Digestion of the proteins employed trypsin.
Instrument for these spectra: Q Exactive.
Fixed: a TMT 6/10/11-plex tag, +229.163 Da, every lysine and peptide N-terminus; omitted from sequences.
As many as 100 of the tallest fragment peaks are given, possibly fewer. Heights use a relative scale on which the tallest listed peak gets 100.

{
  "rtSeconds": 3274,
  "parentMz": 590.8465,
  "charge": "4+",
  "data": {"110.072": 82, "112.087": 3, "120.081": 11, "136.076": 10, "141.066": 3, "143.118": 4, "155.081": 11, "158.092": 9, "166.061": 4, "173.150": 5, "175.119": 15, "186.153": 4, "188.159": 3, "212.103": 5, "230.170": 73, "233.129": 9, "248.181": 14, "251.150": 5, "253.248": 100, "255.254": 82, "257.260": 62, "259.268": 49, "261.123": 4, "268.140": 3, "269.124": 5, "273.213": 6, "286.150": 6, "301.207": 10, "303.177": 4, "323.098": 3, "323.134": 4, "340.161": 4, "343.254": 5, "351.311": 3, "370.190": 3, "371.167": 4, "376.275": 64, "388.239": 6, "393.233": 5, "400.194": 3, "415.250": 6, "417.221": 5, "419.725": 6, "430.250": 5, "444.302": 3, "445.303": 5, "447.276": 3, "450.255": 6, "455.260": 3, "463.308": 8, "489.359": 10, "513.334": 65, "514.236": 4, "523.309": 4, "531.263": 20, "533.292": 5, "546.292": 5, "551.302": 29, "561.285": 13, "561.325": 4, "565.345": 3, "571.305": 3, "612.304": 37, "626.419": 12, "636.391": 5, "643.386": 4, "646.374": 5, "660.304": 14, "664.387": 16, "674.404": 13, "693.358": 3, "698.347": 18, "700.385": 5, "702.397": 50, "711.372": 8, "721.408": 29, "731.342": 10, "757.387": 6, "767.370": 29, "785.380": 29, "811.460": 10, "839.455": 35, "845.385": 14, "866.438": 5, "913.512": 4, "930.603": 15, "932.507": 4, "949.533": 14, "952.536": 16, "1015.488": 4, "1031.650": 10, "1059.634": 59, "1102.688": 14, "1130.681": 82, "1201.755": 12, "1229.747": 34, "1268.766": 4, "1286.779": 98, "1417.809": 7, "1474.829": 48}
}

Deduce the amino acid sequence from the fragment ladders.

Charge 4+ and m/z 590.8465 put the neutral mass of the precursor at 2359.357 Da.

y series | from C-terminus | start H2O + H+ (19.018):
y1 376.275: +357.257 = K(+229.16)
y2 513.334: +137.059 = H
y3 626.419: +113.085 = L/I
From the last y ion to the whole peptide (MH+): 1733.95 = a gap, left open

b ions read from the N-terminal end; the starting point is a proton (1.007):
b? 930.603: +929.596 = a gap, left open
b? 1059.634: +129.031 = E
b? 1130.681: +71.047 = A
b? 1229.747: +99.066 = V
b? 1286.779: +57.032 = G
b? 1417.809: +131.030 = M
b? 1474.829: +57.020 = G

Between the cleavages of b 1474.829 and y 626.419, by the precursor mass: 260.12 = possibly L/I + M(+15.99), or P + Y (order not shown)

So far the sequence reads (929.596 Da)EAVGMG(260.12 Da)LHK, with masses in place of the unread parts. Read L as L or I.

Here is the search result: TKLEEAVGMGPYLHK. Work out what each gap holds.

929.596: (tmt)-TK(tmt)LE, 929.595 by calculation
260.12: PY, 260.116 by calculation
Total: 2359.354 Da calculated, 2359.357 Da from the precursor.

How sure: very high, 99%
Peaks accounted for:
H immonium: 110.072
Y immonium: 136.076
tag ion: 230.170
y1: 376.275
y2: 513.334
y3: 626.419
b4: 930.603
a5: 1031.650
b5: 1059.634
a6: 1102.688
b6: 1130.681
a7: 1201.755
b7: 1229.747
b8-H2O: 1268.766
b8: 1286.779
b9: 1417.809
b10: 1474.829